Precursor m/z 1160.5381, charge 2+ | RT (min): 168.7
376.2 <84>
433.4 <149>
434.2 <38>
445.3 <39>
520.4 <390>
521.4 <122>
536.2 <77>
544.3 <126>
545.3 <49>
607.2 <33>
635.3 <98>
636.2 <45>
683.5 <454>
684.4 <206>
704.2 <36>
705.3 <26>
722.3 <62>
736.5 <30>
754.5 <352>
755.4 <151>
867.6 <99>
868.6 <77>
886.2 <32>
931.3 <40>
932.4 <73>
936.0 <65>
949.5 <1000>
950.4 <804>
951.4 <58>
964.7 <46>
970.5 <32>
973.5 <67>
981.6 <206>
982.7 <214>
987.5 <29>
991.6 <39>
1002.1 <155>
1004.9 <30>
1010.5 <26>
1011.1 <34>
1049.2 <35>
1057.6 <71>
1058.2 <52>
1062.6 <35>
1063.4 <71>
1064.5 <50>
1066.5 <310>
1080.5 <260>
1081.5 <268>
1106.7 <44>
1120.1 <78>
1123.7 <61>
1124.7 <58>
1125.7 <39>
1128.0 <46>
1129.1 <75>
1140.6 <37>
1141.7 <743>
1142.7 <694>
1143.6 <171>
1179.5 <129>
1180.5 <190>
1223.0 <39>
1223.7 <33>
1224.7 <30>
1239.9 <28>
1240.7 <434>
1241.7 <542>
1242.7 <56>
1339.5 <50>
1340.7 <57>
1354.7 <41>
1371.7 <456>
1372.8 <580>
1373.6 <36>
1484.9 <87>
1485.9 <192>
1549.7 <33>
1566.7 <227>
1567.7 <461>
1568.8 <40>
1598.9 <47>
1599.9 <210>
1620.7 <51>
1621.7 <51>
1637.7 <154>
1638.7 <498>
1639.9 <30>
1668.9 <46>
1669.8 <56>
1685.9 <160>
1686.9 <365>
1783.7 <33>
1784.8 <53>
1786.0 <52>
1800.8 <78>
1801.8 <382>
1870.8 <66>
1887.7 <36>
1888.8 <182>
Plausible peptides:
1. [Acetyl]-M[Oxidation]EGC[Carbamidomethyl]VSNLMVC[Carbamidomethyl]NLAYSGK[TMT6plex]: near certain, 99%
Molecular formula: C93[13C]4H159N24[15N]O32S4 | Share of listed intensity explained: 47% | Backbone bonds with an ion: 13 of 17 | Residues whose order the peaks leave open: M1-C4, G17-K18
Marked peaks: 433.4 y2; 520.4 y3; 683.5 y4; 754.5 y5; 867.6 y6; 981.6 y7; 1141.7 y8; 1240.7 y9; 1371.7 y10; 1484.9 y11; 1598.9 y12; 1685.9 y13; 536.2 b4; 635.3 b5; 722.3 b6; 949.5 b8; 1080.5 b9; 1179.5 b10; 1339.5 b11; 1566.7 b13; 1637.7 b14; 1800.8 b15; 1887.7 b16; 736.5 y5-H2O; 1123.7 y8-H2O; 1354.7 y10-NH3; 1668.9 y13-NH3; 704.2 b6-H2O; 932.4 b8-NH3; 1063.4 b9-NH3; 1549.7 b13-NH3; 1620.7 b14-NH3; 1870.8 b16-NH3; 607.2 a5; 376.2 b3 or y1; 434.2 y2 isotope; 521.4 y3 isotope; 636.2 b5 isotope; 684.4 y4 isotope; 755.4 y5 isotope; 1064.5 b9-NH3 isotope; 1621.7 b14-NH3 isotope; 1669.8 y13-NH3 isotope

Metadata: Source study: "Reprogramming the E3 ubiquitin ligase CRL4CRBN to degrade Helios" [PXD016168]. Origin (species): Homo sapiens. Proteins were digested with trypsin. Spectra from Orbitrap Fusion Lumos, fragmentation method CID. Fragment masses are of low resolution, good to about 0.5 m/z.